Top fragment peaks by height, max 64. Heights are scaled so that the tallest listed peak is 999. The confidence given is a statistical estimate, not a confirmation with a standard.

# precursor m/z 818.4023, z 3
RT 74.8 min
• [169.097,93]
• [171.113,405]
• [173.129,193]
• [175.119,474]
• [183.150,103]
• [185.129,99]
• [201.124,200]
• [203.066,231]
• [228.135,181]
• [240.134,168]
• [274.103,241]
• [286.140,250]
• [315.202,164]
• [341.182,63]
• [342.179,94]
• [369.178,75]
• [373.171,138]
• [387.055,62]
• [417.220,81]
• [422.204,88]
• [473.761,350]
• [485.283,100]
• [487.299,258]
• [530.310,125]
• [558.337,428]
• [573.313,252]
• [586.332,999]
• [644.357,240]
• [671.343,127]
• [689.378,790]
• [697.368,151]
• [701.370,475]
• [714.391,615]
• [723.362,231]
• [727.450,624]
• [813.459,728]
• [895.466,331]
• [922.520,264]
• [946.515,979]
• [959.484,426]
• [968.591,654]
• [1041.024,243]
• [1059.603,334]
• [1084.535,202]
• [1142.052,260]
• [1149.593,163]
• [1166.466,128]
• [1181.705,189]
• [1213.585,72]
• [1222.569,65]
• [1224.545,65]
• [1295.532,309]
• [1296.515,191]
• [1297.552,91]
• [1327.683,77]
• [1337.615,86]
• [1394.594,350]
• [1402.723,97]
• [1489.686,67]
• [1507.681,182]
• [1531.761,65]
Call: GLDSYEEKEDEVIKEMAAQIR
Match confidence: 0.99
Modifications: none; Chemical formula: C104H169N27O39S; Monoisotopic mass: 2452.1792 Da; Precursor error: +2.4 ppm; Matched intensity: 47%; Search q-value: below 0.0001; Protein match: Centrosomal AT-AC splicing factor (Cenatac, Q4VA36); Residues: 136-156; Organism: Mus musculus
Explained peaks: b2 at 171.113 | y1 at 175.119 | int. DS at 203.066 | b3 at 286.140 | b4 at 373.171 | y8²⁺ at 473.761 | y4 at 487.299 | y9²⁺ at 530.310 | y5 at 558.337 | y11²⁺ at 644.357 | y6 at 689.378 | y18³⁺ at 723.362 | y8 at 946.515 | y16²⁺ at 959.484 | y17²⁺ at 1041.024 | y9 at 1059.603 | y18²⁺ at 1084.535 | y19²⁺ at 1142.052 | b11 at 1295.532 | b12 at 1394.594 | y12 at 1402.723 | b13-H2O at 1489.686 | b13 at 1507.681 | y13 at 1531.761

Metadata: The sample material stems from Mus musculus. The sample: material: nuclear extract; extract: GFP-trap immunoprecipitate. Digestion was done with trypsin. Acquired on Q Exactive HF-X with HCD.